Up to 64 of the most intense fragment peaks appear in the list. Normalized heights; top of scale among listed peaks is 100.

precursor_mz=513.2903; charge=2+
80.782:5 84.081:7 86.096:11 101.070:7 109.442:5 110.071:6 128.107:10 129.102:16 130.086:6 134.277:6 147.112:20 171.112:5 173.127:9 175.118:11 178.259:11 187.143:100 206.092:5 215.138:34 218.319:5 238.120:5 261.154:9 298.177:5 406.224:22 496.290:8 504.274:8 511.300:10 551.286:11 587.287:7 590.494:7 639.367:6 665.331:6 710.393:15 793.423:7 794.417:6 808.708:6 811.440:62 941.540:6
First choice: TLTAQHLNK
Assignment confidence: 99%
Calculated mass: 1024.5665 Da; Mass error: -0.5 ppm; Share of listed intensity explained: 71%; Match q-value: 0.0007
Peak identities:
ion	m/z
y1	147.11
y2	261.15
y4	511.30
y6	710.39
y7	811.44
y7^2	406.22
b2	215.14
y1-18	129.10
y1-17	130.09
y7-18	793.42
y7-17	794.42
b3-18	298.18
a2	187.14
Imm-K-17	84.08
Imm-L/I	86.10
Imm-Q	101.07
Imm-H	110.07

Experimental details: Recorded for this sample: organism: Saccharomyces cerevisiae. The digest was prepared with trypsin. Precursor fragmentation: HCD.